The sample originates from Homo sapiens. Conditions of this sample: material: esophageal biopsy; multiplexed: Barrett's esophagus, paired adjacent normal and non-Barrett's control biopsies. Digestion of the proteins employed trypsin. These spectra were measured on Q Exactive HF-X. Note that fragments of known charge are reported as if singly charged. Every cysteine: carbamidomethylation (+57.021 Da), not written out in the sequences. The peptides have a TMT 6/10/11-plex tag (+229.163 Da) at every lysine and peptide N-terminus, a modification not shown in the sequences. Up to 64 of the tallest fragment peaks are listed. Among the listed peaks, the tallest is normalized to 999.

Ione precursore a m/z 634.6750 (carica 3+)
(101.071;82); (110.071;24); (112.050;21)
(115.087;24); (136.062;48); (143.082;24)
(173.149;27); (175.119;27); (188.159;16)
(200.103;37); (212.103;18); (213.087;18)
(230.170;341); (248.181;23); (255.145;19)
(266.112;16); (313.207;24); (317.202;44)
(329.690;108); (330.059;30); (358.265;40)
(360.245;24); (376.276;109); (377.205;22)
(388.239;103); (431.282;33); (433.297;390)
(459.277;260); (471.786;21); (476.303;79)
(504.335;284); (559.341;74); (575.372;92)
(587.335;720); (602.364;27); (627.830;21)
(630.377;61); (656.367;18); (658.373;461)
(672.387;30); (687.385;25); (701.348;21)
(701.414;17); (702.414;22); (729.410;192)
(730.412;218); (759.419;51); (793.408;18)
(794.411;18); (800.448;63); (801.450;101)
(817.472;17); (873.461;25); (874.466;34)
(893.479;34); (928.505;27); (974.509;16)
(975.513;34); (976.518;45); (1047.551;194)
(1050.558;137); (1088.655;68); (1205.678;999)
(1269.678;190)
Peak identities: 101.07 -> imm(Q), 115.09 -> int AA-CO, 143.08 -> int AA, 200.10 -> int AQ, 230.17 -> cleaved tag, 317.20 -> b1, 358.27 -> y1-H2O, 360.25 -> a2, 376.28 -> y1, 388.24 -> b2, 431.28 -> a3, 433.30 -> y2, 459.28 -> b3, 504.34 -> y3, 559.34 -> a4, 575.37 -> y4, 587.34 -> b4, 630.38 -> a5, 658.37 -> b5, 672.39 -> y5, 701.41 -> a6, 729.41 -> b6, 759.42 -> y6, 793.41 -> y15 2+, 800.45 -> b7, 873.46 -> y7, 928.51 -> b8, 974.51 -> y8
Plausible peptides:
#1 SAAQAAAQTNSN(-nh3)AAGK - more likely than not, 70%
Measured neutral mass: 1901.003 Da